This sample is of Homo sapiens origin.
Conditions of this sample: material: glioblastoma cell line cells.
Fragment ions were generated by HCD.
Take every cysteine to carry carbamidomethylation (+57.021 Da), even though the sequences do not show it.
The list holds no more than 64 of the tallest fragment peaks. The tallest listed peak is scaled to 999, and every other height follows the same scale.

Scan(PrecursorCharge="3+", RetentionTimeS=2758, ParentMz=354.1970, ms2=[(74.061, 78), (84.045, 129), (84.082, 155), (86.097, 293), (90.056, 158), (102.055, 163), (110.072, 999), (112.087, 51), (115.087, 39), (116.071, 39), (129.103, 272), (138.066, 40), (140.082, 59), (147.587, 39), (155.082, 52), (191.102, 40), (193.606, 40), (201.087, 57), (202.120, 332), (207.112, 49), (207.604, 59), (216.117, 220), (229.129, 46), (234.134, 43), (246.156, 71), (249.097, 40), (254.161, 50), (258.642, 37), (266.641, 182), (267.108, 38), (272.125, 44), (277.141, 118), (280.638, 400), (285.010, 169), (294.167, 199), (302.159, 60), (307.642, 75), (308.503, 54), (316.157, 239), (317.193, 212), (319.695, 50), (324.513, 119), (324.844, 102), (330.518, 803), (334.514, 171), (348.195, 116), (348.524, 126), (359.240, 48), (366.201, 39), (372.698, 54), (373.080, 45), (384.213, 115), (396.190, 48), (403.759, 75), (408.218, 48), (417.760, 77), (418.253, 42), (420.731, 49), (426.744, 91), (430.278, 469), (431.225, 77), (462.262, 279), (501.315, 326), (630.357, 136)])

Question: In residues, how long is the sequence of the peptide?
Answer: 9 residues long.

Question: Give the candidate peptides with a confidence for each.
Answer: HRHEALARA (confident, 99%)

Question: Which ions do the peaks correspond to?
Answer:
immonium H	110.072
y4	430.278
b4++	280.638
y5	501.315
immonium L/I	86.097
y8++	462.262
b5++	316.157
b3++	216.117
y3	317.193
b2	294.167
immonium E	102.055
y1	90.056
y6	630.357
immonium E-H2O	84.045
precursor-NH3+++	348.524
b2-NH3	277.141
precursor-H2O+++	348.195
y7++	384.213
b3	431.225
b5-NH3++	307.642
y2	246.156
b3-NH3++	207.604
int EA	201.087
b6++	372.698
immonium R-NH3	112.087
b3-H2O++	207.112
b7++	408.218
y2-NH3	229.129
b4-NH3++	272.125
int HE-H2O	249.097
b2++	147.587
int HE	267.108